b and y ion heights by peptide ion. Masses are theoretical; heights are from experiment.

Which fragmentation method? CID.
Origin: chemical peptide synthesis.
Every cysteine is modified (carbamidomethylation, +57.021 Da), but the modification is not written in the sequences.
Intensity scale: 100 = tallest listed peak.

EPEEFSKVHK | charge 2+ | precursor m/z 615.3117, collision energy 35
mz 284.172 intensity 9 = y(2)+
mz 383.240 intensity 9 = y(3)+
mz 437.743 intensity 23 = y(7)++
mz 485.188 intensity 5 = b(4)+
mz 502.264 intensity 18 = y(8)++
mz 511.335 intensity 5 = y(4)+
mz 542.259 intensity 50 = b(9)++
mz 550.790 intensity 100 = y(9)++
mz 598.367 intensity 55 = y(5)+
mz 745.436 intensity 18 = y(6)+
mz 847.383 intensity 5 = b(7)+
mz 874.478 intensity 9 = y(7)+
mz 946.452 intensity 5 = b(8)+
mz 1003.521 intensity 5 = y(8)+
mz 1083.510 intensity 27 = b(9)+

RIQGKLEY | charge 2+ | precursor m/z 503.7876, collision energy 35
mz 182.081 intensity 12 = y(1)+
mz 270.192 intensity 9 = b(2)+
mz 292.187 intensity 5 = b(5)++
mz 311.124 intensity 6 = y(2)+
mz 348.729 intensity 15 = b(6)++
mz 398.251 intensity 34 = b(3)+
mz 413.251 intensity 100 = b(7)++
mz 424.208 intensity 7 = y(3)+
mz 455.272 intensity 16 = b(4)+
mz 552.303 intensity 2 = y(4)+
mz 583.367 intensity 66 = b(5)+
mz 609.324 intensity 5 = y(5)+
mz 696.452 intensity 71 = b(6)+
mz 737.383 intensity 1 = y(6)+
mz 825.494 intensity 11 = b(7)+
mz 850.467 intensity 3 = y(7)+

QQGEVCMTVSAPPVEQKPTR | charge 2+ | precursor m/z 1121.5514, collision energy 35
mz 373.219 intensity 3 = y(3)+
mz 501.314 intensity 3 = y(4)+
mz 542.257 intensity 2 = b(5)+
mz 629.373 intensity 12 = y(5)+
mz 702.288 intensity 2 = b(6)+
mz 758.416 intensity 7 = y(6)+
mz 850.927 intensity 5 = y(15)++
mz 900.461 intensity 12 = y(16)++
mz 954.537 intensity 5 = y(8)+
mz 993.493 intensity 3 = y(18)++
mz 1033.444 intensity 5 = b(9)+
mz 1034.495 intensity 5 = b(19)++
mz 1051.589 intensity 100 = y(9)+
mz 1057.522 intensity 13 = y(19)++
mz 1191.513 intensity 5 = b(11)+
mz 1209.659 intensity 28 = y(11)+
mz 1308.727 intensity 7 = y(12)+
mz 1409.775 intensity 7 = y(13)+
mz 1540.815 intensity 3 = y(14)+
mz 1613.730 intensity 3 = b(15)+
mz 1700.846 intensity 5 = y(15)+
mz 1799.914 intensity 2 = y(16)+

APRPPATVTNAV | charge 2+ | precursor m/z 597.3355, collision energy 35
mz 303.166 intensity 1 = y(3)+
mz 325.198 intensity 2 = b(3)+
mz 404.214 intensity 4 = y(4)+
mz 446.256 intensity 2 = b(9)++
mz 503.282 intensity 17 = y(5)+
mz 538.796 intensity 100 = b(11)++
mz 590.341 intensity 2 = b(6)+
mz 691.389 intensity 3 = b(7)+
mz 790.457 intensity 14 = b(8)+
mz 869.473 intensity 3 = y(9)+
mz 891.505 intensity 6 = b(9)+
mz 1005.548 intensity 2 = b(10)+

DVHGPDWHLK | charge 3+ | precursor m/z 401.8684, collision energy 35
mz 130.602 intensity 3 = y(2)++
mz 147.113 intensity 3 = y(1)+
mz 199.132 intensity 2 = y(3)++
mz 215.103 intensity 6 = b(2)+
mz 260.197 intensity 8 = y(2)+
mz 292.171 intensity 93 = y(4)++
mz 311.135 intensity 1 = b(6)++
mz 349.685 intensity 1 = y(5)++
mz 352.162 intensity 15 = b(3)+
mz 409.183 intensity 4 = b(4)+
mz 426.722 intensity 44 = y(7)++
mz 472.704 intensity 7 = b(8)++
mz 495.251 intensity 100 = y(8)++
mz 506.236 intensity 3 = b(5)+
mz 529.246 intensity 5 = b(9)++
mz 583.335 intensity 7 = y(4)+
mz 621.263 intensity 36 = b(6)+
mz 698.362 intensity 3 = y(5)+
mz 795.415 intensity 2 = y(6)+
mz 852.436 intensity 2 = y(7)+